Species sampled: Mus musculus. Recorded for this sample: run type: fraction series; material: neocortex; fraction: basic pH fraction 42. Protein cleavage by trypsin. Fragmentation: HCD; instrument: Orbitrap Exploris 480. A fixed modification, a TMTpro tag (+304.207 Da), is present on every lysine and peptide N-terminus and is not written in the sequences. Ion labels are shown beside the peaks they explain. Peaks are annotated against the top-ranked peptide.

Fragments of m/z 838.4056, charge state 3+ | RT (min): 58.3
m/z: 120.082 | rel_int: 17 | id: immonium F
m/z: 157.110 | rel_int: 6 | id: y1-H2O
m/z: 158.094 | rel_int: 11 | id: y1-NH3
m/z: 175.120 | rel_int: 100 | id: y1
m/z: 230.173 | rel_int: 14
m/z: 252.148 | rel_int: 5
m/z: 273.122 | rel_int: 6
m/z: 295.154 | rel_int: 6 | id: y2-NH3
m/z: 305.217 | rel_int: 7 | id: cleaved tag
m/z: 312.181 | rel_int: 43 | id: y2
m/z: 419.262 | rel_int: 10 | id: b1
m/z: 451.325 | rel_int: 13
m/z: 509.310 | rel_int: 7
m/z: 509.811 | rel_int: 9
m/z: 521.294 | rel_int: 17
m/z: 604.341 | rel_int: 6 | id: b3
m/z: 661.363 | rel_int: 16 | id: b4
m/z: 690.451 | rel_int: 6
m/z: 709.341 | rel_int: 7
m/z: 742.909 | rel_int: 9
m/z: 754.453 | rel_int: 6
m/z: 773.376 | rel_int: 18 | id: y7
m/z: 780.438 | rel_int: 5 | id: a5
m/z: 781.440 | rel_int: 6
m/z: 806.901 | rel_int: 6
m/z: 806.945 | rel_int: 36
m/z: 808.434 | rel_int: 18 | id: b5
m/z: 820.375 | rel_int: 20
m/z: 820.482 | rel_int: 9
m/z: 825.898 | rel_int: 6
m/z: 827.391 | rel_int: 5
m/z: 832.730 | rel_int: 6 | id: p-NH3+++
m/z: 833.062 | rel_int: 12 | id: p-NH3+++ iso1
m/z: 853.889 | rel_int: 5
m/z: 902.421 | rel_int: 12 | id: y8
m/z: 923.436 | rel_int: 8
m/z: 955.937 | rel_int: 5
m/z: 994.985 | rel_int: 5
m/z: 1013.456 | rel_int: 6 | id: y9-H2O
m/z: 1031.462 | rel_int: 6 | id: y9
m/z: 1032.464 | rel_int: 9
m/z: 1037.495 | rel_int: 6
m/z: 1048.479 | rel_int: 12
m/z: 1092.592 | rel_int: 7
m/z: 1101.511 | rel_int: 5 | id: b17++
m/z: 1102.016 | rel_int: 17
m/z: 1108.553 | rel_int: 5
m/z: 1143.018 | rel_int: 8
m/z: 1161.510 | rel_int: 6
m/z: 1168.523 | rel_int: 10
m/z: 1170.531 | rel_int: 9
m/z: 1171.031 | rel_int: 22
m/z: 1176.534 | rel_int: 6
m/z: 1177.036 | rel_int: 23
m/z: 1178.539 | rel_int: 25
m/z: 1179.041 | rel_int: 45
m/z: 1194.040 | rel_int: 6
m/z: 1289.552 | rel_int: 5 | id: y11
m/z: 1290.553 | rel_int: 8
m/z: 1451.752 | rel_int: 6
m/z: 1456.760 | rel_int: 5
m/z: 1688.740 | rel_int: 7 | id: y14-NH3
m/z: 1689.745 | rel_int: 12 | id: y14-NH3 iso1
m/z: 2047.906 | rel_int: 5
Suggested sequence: NANGFPYREEEEGAFGEHR [0.99]
Mods: only the fixed ones
Calculated monoisotopic mass: 2512.1692 Da
Share of listed intensity explained: 43%
Backbone bonds with an ion: 10 of 18
Protein match: Microtubule-associated protein 2 (Map2, P20357)
Location: 44-62
Taxon: Mus musculus
Neutral mass: 2512.195 Da